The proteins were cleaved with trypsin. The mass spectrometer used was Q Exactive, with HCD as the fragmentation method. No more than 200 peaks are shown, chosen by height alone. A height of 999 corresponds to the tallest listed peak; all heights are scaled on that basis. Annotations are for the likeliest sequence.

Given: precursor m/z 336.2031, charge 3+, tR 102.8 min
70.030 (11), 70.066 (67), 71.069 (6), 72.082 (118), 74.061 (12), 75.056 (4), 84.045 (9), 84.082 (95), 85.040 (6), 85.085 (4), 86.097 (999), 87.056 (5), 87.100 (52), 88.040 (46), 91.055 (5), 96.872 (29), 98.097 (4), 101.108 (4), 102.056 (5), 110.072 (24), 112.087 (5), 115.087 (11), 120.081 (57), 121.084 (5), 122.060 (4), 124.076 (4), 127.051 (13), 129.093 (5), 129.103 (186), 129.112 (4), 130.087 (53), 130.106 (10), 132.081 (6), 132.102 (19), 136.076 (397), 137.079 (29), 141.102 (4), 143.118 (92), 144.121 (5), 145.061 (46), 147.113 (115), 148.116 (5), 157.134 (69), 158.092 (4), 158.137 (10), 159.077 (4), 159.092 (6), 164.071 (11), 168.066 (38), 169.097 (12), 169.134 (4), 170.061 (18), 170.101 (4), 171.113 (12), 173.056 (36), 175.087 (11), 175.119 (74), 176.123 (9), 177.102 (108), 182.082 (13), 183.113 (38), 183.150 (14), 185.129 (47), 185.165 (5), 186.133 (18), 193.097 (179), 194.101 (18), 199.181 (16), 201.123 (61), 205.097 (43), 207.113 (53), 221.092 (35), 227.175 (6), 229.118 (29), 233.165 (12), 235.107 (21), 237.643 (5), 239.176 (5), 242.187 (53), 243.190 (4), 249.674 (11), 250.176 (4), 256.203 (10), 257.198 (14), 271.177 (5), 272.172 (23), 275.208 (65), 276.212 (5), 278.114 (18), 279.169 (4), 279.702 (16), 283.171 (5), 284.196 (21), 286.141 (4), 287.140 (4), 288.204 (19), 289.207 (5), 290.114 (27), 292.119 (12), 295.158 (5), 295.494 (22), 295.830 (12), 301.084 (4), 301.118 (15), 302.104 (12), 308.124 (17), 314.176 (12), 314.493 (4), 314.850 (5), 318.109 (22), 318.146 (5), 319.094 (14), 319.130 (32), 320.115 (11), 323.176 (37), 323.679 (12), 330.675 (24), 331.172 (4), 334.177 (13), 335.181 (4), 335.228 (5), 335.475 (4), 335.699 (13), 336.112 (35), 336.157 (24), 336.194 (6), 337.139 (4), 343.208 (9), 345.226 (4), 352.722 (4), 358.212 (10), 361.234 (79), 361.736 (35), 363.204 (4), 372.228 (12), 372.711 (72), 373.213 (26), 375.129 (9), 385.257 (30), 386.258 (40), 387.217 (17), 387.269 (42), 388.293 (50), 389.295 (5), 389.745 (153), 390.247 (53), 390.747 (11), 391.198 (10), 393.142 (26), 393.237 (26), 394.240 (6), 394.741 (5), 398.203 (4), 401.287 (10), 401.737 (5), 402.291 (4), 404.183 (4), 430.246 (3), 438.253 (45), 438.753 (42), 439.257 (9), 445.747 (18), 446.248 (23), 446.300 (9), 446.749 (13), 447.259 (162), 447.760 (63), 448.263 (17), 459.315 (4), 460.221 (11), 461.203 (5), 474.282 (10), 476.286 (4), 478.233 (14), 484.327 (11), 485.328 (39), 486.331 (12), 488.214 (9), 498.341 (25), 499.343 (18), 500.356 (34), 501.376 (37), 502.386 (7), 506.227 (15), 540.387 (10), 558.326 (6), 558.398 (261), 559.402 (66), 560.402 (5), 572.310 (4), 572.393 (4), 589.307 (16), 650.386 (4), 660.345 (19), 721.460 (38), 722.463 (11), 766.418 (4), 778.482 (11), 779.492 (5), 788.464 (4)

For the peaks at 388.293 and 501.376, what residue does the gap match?
For a gap of 113.083, the match is leucine or isoleucine (L/I), with residue mass 113.084.

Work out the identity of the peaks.
y1: 147.113
y1++: 74.061
y2: 275.208
y3: 388.293
y4: 501.376
y5: 558.398
y5++: 279.702
y6: 721.460
y6++: 361.234
y7: 778.482
y7++: 389.745
y8++: 447.259
b2: 229.118
b3: 286.141
b5: 506.227
y1-H2O: 129.103
y1-NH3: 130.087
y2-H2O: 257.198
y6-NH3++: 352.722
y8-H2O++: 438.253
b5-H2O: 488.214
a2: 201.123
a5: 478.233
internal-GL-CO: 143.118
internal-DG-CO: 145.061
internal-GL: 171.113
internal-DG: 173.056
internal-GY-CO: 193.097
internal-LL-CO: 199.181
internal-GY: 221.092
internal-LL: 227.175
internal-LK: 242.187
internal-GYG: 278.114
internal-GLL: 284.196
internal-YGL: 334.177
internal-GYGL: 391.198
internal-DGYG: 393.142
imm(K-NH3): 84.082
imm(L/I): 86.097
imm(D): 88.040
imm(K): 101.108
imm(Y): 136.076
imm(K-NH3) 13C: 85.085
imm(L/I) 13C: 87.100
y1-H2O 13C: 130.106
imm(Y) 13C: 137.079
internal-GL-CO 13C: 144.121
y1 13C: 148.116
internal-GY-CO 13C: 194.101
internal-LK 13C: 243.190
y2 13C: 276.212
internal-YGL 13C: 335.181
y6++ 13C: 361.736
y3 13C: 389.295
y7++ 13C: 390.247
y7++ 13C2: 390.747
y8-H2O++ 13C: 438.753
y8-H2O++ 13C2: 439.257
y8++ 13C: 447.760
y8++ 13C2: 448.263
y5 13C: 559.402
y5 13C2: 560.402
y6 13C: 722.463
y7 13C: 779.492

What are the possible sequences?
LDGYGLLKK
Match confidence: almost certain, 99%

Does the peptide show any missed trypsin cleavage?
1 in total, after K8.

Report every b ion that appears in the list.
b2, b3 and b5.